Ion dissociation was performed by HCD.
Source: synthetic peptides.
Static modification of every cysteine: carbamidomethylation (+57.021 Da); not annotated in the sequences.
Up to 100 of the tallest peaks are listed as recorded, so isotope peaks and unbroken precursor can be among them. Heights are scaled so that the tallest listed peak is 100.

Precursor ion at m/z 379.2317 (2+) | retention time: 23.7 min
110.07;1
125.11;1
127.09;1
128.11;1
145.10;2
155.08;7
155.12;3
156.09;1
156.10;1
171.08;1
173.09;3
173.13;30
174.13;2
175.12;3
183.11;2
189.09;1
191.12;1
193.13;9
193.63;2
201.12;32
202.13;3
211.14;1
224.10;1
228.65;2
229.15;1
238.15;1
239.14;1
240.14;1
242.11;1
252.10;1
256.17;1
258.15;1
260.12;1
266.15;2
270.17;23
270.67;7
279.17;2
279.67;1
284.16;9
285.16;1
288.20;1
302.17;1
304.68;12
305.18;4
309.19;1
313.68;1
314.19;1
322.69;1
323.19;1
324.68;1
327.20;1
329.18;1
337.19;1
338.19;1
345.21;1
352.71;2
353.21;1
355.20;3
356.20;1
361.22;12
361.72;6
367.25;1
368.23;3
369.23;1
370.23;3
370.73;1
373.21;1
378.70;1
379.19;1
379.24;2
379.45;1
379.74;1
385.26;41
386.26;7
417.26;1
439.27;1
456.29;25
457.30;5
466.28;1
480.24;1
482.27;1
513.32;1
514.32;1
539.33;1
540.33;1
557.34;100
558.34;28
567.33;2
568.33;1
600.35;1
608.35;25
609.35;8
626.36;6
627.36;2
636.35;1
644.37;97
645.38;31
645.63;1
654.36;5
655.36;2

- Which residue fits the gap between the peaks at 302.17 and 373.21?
  The spacing of 71.04 matches alanine (A), whose residue mass is 71.04.

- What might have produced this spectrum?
  ISTAPLR
Confidence: 99%

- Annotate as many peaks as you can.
  internal TA-CO 145.10; internal TA-H2O 155.08; internal TA-H2O 13C 156.09; internal ST-H2O 171.08; internal TA 173.09; a2 173.13; a2 13C 174.13; y1 175.12; b2-H2O 183.11; internal ST 189.09; b2 201.12; b2 13C 202.13; internal PL 211.14; y4(2+) 228.65; y4(2+) 13C 229.15; internal STA-H2O 242.11; internal STA 260.12; y5-H2O(2+) 270.17; y5-H2O(2+) 13C 270.67; y5(2+) 279.17; y5(2+) 13C 279.67; b3-H2O 284.16; b3-H2O 13C 285.16; y2 288.20; b3 302.17; y6-H2O(2+) 313.68; y6-H2O(2+) 13C 314.19; y6(2+) 322.69; y6(2+) 13C 323.19; a4 345.21; b4-H2O 355.20; b4-H2O 13C 356.20; y3-H2O 367.25; y3-NH3 368.23; y3-NH3 13C 369.23; precursor-H2O(2+) 370.23; precursor-H2O(2+) 13C 370.73; b4 373.21; y3 385.26; y3 13C 386.26; y4-NH3 439.27; y4 456.29; y4 13C 457.30; y5-H2O 539.33; y5-H2O 13C 540.33; y5 557.34; y5 13C 558.34; y6-H2O 626.36; y6-H2O 13C 627.36; y6 644.37; y6 13C 645.38

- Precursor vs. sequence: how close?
  Taking 379.2320 as the calculated m/z, the error equals -0.7 ppm.